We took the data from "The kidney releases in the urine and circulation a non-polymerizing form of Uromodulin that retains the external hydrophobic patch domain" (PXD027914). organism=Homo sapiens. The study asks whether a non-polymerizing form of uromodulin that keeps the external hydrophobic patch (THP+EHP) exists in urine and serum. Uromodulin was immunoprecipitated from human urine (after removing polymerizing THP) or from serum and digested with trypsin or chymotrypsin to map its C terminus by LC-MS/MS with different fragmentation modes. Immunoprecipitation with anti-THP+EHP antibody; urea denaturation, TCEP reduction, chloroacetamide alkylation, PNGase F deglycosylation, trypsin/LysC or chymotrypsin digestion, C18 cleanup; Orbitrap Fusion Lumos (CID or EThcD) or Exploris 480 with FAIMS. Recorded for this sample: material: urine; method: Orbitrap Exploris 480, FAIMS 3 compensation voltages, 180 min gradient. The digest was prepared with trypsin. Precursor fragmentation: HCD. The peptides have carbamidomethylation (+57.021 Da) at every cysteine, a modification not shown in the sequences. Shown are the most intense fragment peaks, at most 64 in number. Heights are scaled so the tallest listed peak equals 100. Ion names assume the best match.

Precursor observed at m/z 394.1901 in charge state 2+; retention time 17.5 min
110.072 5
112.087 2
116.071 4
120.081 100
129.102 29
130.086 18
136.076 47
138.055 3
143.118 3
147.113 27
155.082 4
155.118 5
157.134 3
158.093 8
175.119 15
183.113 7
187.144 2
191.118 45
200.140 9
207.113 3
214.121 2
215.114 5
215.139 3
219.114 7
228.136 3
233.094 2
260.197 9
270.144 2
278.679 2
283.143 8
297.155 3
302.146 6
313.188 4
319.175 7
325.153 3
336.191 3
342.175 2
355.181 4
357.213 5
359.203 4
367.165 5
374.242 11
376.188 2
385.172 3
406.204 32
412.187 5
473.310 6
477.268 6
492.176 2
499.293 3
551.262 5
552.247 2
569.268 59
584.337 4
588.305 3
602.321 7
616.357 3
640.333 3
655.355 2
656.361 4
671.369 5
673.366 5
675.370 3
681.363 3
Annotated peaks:
120.081  imm(F)
569.268  y5
136.076  imm(Y)
191.118  a2
406.204  y4
175.119  y1
158.093  y1-NH3
219.114  b2
319.175  y3
302.146  y3-NH3
551.262  y5-H2O
215.114  y2-NH3
112.087  imm(R-NH3)
552.247  y5-NH3
Peptide: AFYSSGR (90%)
Calculated monoisotopic mass: 786.3661 Da | Error: -0.5 ppm | Backbone bonds with an ion: 4 of 6 | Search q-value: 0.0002 | Protein: Neprilysin (MME, P08473) | Residues: 544-550 | Species: Homo sapiens | Measured neutral mass: 786.366 Da | Cleavage: one end was not made by the enzyme